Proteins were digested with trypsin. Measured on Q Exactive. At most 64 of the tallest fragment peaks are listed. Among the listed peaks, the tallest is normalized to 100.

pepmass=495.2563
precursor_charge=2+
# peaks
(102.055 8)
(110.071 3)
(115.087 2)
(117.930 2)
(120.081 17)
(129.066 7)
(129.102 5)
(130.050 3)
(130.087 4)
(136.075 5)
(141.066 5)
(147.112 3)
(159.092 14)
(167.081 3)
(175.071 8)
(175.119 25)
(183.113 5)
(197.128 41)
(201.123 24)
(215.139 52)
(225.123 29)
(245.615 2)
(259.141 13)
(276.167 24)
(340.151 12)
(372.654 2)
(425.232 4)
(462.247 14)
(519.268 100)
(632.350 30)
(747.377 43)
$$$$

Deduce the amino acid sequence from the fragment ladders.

The neutral mass of the precursor (m/z 495.2563, 2+) is 988.498 Da.

Starting from water plus a proton (19.018), the y series reads from the C-terminus:
y1 175.119: +156.101 = R
y2 276.167: +101.048 = T
y3 462.247: +186.080 = W
y4 519.268: +57.021 = G
y5 632.350: +113.082 = L/I
y6 747.377: +115.027 = D
Last y ion to MH+: 242.13 = a gap that could be E + L/I, or K + N

Putting the steps together: [gap 242.13]DLGWTR. This is not a full sequence. L stands for leucine or isoleucine, which have the same mass.

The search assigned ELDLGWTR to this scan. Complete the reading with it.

EL weighs 242.127, for the gap of 242.13.
Whole peptide: calculated 988.498 Da, measured 988.498.

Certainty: 99%
Peak labels: 102.055 is a1, 159.092 is imm. W, 175.119 is y1, 215.139 is a2, 225.123 is b2-H2O, 259.141 is y2-NH3, 276.167 is y2, 340.151 is b3-H2O, 462.247 is y3, 519.268 is y4, 632.350 is y5, 747.377 is y6